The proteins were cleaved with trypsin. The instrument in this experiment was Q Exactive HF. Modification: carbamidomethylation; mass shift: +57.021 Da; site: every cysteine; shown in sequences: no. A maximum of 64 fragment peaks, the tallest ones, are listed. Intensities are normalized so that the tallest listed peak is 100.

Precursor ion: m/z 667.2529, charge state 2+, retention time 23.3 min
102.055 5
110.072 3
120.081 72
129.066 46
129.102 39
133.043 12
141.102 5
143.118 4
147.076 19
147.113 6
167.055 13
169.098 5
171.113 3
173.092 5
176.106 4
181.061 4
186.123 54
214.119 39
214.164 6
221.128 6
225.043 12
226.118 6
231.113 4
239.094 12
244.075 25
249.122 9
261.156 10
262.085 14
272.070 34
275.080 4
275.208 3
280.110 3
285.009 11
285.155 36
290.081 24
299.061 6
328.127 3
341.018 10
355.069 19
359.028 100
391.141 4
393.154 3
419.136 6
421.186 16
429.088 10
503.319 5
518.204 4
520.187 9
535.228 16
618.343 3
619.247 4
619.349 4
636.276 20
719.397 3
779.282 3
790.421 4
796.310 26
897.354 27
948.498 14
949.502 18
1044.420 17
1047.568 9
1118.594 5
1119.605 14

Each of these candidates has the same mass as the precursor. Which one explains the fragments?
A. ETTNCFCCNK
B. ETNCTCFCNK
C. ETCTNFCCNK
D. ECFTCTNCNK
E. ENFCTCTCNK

Option D: ECFTCTNCNK.

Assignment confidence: 99%
Peak assignments: 102.06 = a1+, 120.08 = imm. F, 129.10 = y1-H2O+, 133.04 = imm. C(cam), 147.11 = y1+, 261.16 = y2+, 262.09 = a2+, 272.07 = b2-H2O+, 290.08 = b2+, 419.14 = b3-H2O+, 421.19 = y3+, 518.20 = y4-NH3+, 520.19 = b4-H2O+, 535.23 = y4+, 619.25 = y5-NH3+, 636.28 = y5+, 779.28 = y6-NH3+, 796.31 = y6+, 897.35 = y7+, 1044.42 = y8+